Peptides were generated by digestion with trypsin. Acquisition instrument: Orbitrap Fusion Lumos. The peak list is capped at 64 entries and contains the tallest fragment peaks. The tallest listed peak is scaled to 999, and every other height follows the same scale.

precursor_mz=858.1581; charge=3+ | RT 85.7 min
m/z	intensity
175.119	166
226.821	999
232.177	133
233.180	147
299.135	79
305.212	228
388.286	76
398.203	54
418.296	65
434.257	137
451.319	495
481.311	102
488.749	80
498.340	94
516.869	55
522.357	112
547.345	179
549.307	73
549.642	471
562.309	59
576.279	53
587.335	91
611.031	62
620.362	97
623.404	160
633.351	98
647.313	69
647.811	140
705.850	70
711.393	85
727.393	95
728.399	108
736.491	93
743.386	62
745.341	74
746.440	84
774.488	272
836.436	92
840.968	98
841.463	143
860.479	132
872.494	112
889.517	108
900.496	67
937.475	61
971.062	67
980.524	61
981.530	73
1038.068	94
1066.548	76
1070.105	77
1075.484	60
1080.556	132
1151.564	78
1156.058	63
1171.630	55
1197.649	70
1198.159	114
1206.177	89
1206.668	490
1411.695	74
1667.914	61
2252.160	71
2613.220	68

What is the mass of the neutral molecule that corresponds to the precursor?
Applying (m/z − 1.00728) × 3 yields 2571.452 Da.

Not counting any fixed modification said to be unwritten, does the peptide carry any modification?
Yes, a TMTpro tag on the N-terminus and a TMTpro tag on K8.

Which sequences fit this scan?
1. (tmtpro)-EQAINYLK(tmtpro)DDYLPLIR (prob. 99%)

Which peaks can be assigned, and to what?
175.119 y1
305.212 intact tag
434.257 b1
481.311 y4-NH3
498.340 y4
562.309 b2
633.351 b3
746.440 b4
774.488 y6
860.479 b5
872.494 y7-NH3
889.517 y7
981.530 b11^2
1038.068 b12^2
1070.105 y15^2